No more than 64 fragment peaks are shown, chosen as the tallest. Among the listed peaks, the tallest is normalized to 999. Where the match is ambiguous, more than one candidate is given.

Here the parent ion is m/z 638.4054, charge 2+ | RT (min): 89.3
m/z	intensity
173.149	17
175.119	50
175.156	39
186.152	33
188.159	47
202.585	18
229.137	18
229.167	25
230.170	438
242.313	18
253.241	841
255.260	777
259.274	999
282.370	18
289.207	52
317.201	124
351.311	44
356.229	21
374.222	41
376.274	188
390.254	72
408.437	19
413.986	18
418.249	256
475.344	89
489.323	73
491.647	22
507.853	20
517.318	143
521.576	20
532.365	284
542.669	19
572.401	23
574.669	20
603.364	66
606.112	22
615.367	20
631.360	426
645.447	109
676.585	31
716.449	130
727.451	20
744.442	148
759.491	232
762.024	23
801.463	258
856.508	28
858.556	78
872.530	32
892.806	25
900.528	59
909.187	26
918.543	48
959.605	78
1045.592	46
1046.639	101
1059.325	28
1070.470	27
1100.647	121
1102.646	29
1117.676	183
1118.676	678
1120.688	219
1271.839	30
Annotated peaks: 230.17: whole tag; 289.21: a1; 317.20: b1; 376.27: y1; 390.25: a2; 418.25: b2; 475.34: y2; 489.32: a3; 517.32: b3; 532.37: y3; 603.36: a4; 631.36: b4; 645.45: y4; 716.45: a5; 744.44: b5; 759.49: y5; 801.46: b6; 858.56: y6; 900.53: b7; 959.61: y7
Candidate: (+229.16)-STVNIGVK(+229.16)
P(correct): 0.99
Chemical formula: C51[13C]8H104N12[15N]2O16 | Calculated monoisotopic mass: 1274.7964 Da | Mass error: -0.1 ppm | Intensity explained: 40% | Bond coverage: 7 of 7 | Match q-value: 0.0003 | Taxon: Mytilus galloprovincialis | Measured neutral mass: 1274.796 Da | Stretches of unproven order: none

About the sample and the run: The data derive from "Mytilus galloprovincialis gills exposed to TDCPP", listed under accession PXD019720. The material is from Mytilus galloprovincialis. The protease used was trypsin. Acquisition was done on LTQ Orbitrap Elite.